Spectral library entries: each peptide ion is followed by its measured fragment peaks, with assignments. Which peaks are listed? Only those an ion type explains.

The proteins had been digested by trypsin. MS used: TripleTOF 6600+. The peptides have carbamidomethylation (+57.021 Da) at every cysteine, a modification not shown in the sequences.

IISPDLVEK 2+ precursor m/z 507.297
> (199.180, 376) a2
> (201.123, 18) int(IS)
> (227.175, 296) b2
> (314.204, 55) b3
> (375.222, 18) y3
> (385.205, 18) y7-H2O++
> (441.749, 18) y8-H2O++
> (498.289, 28) parent-H2O++
> (603.326, 28) y5
> (700.390, 193) y6
> (769.397, 37) y7-H2O
> (787.419, 1000) y7
> (900.508, 129) y8
Match confidence: 0.99

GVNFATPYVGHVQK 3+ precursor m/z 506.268
> (120.079, 35) F immonium
> (129.101, 1000) a2
> (157.097, 441) b2
> (173.091, 49) int(AT)
> (191.116, 35) int(FA-CO)
> (219.112, 63) int(FA)
> (233.128, 31) int(PY-CO)
> (234.124, 352) int(NF-CO)
> (258.148, 24) y2-NH3
> (261.121, 28) int(PY)
> (262.118, 251) int(NF)
> (271.139, 323) b3
> (275.170, 46) y2
> (320.157, 84) int(FAT)
> (333.155, 230) int(NFA)
> (362.168, 28) int(TPY)
> (374.237, 42) y3
> (390.212, 80) a4
> (418.212, 40) b4
> (434.201, 218) int(NFAT)
> (472.224, 25) b5-NH3
> (500.265, 63) parent-H2O+++
> (500.593, 62) parent-NH3+++
> (511.301, 59) y4
> (554.273, 35) int(PYVGH)
> (568.320, 269) y5
> (572.278, 31) b11++
> (653.336, 64) int(PYVGHV)
> (667.390, 187) y6
> (672.340, 95) y12-NH3++
> (830.451, 141) y7
> (832.408, 28) b8-H2O
> (927.506, 926) y8
> (1028.549, 634) y9
> (1081.583, 93) y10-H2O
> (1099.590, 209) y10
> (1228.641, 76) y11-H2O
> (1246.663, 191) y11
> (1342.686, 262) y12-H2O
> (1360.699, 234) y12
Match confidence: 0.99

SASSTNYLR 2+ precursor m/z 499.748
> (131.080, 292) a2
> (159.077, 202) b2
> (228.096, 45) b3-H2O
> (246.109, 90) b3
> (315.128, 90) b4-H2O
> (420.719, 45) y7++
> (447.222, 67) y8-H2O++
> (451.269, 56) y3
> (565.309, 73) y4
> (666.360, 358) y5
> (753.398, 202) y6
> (840.421, 1000) y7
Match confidence: 0.99